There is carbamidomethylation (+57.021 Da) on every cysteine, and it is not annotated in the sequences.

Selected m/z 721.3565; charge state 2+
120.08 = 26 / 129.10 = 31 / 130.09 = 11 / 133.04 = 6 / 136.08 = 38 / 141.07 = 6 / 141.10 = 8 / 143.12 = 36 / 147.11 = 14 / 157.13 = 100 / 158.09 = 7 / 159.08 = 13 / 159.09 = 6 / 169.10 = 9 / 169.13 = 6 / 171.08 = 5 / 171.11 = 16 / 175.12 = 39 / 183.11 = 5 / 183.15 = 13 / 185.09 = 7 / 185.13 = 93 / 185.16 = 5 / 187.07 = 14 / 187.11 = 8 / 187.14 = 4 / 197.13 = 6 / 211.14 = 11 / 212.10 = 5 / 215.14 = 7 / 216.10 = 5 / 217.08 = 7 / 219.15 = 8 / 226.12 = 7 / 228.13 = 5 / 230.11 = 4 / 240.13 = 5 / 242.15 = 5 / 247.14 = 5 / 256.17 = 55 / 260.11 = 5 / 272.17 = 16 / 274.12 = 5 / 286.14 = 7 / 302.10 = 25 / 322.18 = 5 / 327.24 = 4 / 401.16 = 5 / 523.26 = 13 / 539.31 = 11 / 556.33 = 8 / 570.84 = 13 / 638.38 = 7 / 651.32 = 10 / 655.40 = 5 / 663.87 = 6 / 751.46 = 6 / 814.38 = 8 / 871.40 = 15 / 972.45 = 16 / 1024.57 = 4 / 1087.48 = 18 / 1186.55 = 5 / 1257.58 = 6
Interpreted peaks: 175.12: y(1)+ +R; 322.18: y(2)+ +F; 523.26: y(4)+ +SN; 651.32: y(5)+ +Q; 814.38: y(6)+ +Y; 871.40: y(7)+ +G; 972.45: y(8)+ +T; 1087.48: y(9)+ +D; 1186.55: y(10)+ +V; 1257.58: y(11)+ +A; 185.13: b(2)+ +AI; 256.17: b(3)+ +A; 158.09: y(1)-NH3+; 157.13: a(2)+; 141.07: TG-H2O internal; 143.12: AV-CO internal; 159.08: TG internal; 171.11: AV internal; 216.10: QS internal; 217.08: DT internal; 286.14: AVD internal; 120.08: F immonium; 136.08: Y immonium
Proposed sequence: AIAVDTGYQSNFR
Confidence: 99%
Modifications: none; Calculated mass: 1440.6997 Da; Precursor mass error: -0.9 ppm; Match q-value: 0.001; Precursor neutral mass: 1440.698 Da; Residues the ladder does not order: A1-I2, S10-N11

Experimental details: The sample was digested using trypsin. Instrument = Q Exactive Plus; fragmentation = HCD.